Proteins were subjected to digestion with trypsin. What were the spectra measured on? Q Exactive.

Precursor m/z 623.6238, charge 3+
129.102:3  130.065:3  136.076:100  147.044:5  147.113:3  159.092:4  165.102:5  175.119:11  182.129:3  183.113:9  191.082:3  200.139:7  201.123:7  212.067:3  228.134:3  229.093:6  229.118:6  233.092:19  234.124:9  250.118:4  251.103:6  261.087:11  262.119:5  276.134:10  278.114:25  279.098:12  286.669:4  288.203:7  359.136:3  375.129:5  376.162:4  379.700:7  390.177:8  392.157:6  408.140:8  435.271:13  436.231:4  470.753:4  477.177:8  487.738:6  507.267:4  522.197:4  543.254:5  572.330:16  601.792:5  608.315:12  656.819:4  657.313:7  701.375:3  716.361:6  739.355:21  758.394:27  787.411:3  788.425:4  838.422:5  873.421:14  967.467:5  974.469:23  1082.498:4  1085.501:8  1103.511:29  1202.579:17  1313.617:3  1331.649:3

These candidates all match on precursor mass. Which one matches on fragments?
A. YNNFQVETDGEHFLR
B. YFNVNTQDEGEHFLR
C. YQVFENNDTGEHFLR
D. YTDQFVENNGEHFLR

Pick A, YNNFQVETDGEHFLR.

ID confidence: 99%
Explained peaks: 175.12 = y1, 288.20 = y2, 435.27 = y3, 572.33 = y4, 286.67 = y4²⁺, 701.38 = y5, 758.39 = y6, 379.70 = y6²⁺, 873.42 = y7, 974.47 = y8, 487.74 = y8²⁺, 1103.51 = y9, 1202.58 = y10, 601.79 = y10²⁺, 739.36 = y12²⁺, 278.11 = b2, 392.16 = b3, 1085.50 = y9-H2O, 543.25 = y9-H2O²⁺, 1313.62 = y11-NH3, 656.82 = y11-H2O²⁺, 657.31 = y11-NH3²⁺, 261.09 = b2-NH3, 375.13 = b3-NH3, 522.20 = b4-NH3, 250.12 = a2, 200.14 = internal QV-CO, 201.12 = internal VE-CO, 228.13 = internal QV, 229.09 = internal NN, 229.12 = internal VE, 234.12 = internal NF-CO, 262.12 = internal NF, 276.13 = internal FQ, 376.16 = internal NNF, 390.18 = internal NFQ, 136.08 = immonium Y
Another precursor seems to contribute: YDEVMTAFGGR, 2+, precursor 623.28. Ions: 279.10 = b2, 408.14 = b3, 436.23 = y4, 507.27 = y5, 608.32 = y6, 838.42 = y8, 967.47 = y9, 1082.50 = y10